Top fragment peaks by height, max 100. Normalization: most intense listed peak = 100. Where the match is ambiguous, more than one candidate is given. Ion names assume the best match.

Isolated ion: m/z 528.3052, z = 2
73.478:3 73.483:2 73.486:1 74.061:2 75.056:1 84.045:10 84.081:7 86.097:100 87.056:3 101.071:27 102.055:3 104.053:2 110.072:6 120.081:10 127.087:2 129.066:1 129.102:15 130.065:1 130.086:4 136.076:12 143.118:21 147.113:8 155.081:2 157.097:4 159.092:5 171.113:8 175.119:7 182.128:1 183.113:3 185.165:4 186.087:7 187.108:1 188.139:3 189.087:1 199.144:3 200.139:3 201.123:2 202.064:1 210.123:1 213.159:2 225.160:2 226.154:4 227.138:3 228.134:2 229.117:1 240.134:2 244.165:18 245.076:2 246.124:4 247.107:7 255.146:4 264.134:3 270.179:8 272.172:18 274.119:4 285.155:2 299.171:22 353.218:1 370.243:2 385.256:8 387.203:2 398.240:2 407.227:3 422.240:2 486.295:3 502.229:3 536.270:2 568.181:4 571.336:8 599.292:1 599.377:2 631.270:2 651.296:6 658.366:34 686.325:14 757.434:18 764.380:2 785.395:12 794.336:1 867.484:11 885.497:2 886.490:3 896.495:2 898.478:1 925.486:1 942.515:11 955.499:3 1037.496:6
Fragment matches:
imm. Q-NH3	84.045
imm. L/I	86.097
imm. Q	101.071
a2	143.118
imm. W	159.092
b2	171.113
y1	175.119
int GQ	186.087
int VS	187.108
int QV-CO	200.139
int QV	228.134
int SW-CO	246.124
y2-NH3	255.146
y2	272.172
int SW	274.119
int GQV	285.155
b3	299.171
a4	370.243
y3	385.256
int SWI	387.203
b4	398.240
y4	571.336
y5	658.366
y6	757.434
y7-H2O	867.484
y7	885.497
y8-NH3	925.486
y8	942.515
Candidate peptides:
#1 IGQVSWIPR (confidence 99%)
Precursor error: +3.3 ppm
Bond coverage: 8 of 8
Protein's organism: Nematostella vectensis
Order taken from the database: none

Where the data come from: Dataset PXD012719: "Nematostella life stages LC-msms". The sample is from Nematostella vectensis. Peptides were produced with trypsin as the protease. Instrument | Q Exactive. Fragment peaks have been charge-reduced to 1+ wherever their charge could be determined.